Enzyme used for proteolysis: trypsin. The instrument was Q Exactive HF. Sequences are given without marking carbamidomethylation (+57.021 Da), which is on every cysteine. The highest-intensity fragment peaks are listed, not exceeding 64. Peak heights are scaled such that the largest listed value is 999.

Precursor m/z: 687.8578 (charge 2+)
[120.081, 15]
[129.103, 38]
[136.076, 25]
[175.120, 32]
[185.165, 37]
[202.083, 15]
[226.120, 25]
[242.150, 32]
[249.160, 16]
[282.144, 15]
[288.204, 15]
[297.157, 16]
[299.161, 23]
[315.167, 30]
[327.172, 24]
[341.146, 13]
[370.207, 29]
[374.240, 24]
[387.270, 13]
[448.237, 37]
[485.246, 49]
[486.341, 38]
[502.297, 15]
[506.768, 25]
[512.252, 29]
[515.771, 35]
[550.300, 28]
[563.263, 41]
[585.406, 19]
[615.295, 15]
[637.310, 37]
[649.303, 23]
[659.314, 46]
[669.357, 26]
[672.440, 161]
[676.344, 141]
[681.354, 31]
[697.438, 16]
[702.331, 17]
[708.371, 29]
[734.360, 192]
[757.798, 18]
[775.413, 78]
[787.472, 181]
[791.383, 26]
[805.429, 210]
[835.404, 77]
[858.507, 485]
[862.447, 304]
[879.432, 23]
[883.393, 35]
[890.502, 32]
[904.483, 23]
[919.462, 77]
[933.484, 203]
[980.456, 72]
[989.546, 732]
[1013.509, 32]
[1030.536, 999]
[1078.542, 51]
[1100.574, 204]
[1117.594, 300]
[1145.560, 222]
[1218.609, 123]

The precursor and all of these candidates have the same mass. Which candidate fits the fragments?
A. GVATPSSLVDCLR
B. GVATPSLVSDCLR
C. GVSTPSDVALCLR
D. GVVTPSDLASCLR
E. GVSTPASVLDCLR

Pick E, GVSTPASVLDCLR.

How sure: 0.99
Identified fragments:
1030.536	y9
862.447	y7
933.484	y8
676.344	y5
1218.609	y11
775.413	y6
659.314	y5-NH3
563.263	y4
129.103	a2
448.237	y3
515.771	y9(2+)
1013.509	y9-NH3
175.120	y1
681.354	b8-H2O
506.768	y9-H2O(2+)
226.120	b3-H2O
327.172	b4-H2O
288.204	y2